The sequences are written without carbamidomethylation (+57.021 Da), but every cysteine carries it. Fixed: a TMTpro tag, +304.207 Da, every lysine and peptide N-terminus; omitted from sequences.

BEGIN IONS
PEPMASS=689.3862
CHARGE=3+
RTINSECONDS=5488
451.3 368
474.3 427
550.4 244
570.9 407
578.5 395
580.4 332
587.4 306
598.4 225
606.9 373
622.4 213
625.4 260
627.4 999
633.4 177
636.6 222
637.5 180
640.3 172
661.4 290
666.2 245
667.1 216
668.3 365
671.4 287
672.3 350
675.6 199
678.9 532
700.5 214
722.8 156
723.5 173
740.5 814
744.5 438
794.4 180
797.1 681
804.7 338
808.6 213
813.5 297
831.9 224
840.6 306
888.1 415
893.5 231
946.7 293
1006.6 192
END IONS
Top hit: YQGEENDIILLSLVR (0.90)
Calculated mass: 2065.1380 Da; Cleavages seen: 8 of 14; Protein: NFX1-type zinc finger-containing protein 1 (ZNFX1, Q9P2E3)
Assigned peaks: 474.3: y4; 570.9: b7 2+; 578.5: y10 2+; 587.4: y5; 625.4: a3; 627.4: b8 2+; 700.5: y6; 740.5: b10 2+; 797.1: b11 2+; 813.5: y7; 840.6: b12 2+; 888.1: b13-H2O 2+; 893.5: b5-H2O; 946.7: b14 2+

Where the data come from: Sampled organism(s): Homo sapiens. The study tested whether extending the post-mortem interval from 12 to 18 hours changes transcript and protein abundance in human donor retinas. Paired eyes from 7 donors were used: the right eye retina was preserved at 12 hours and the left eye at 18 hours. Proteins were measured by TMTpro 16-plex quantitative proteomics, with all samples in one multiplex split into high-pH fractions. Sample details: material: retina (macular punch inferior to fovea); mixed in multiplex: post-mortem interval 12 h and 18 h, 7 donors; fraction: high pH fraction 26% acetonitrile. Protein cleavage by trypsin. Recorded with CID fragmentation (instrument: Orbitrap Eclipse). Fragment tolerance: 0.5 m/z.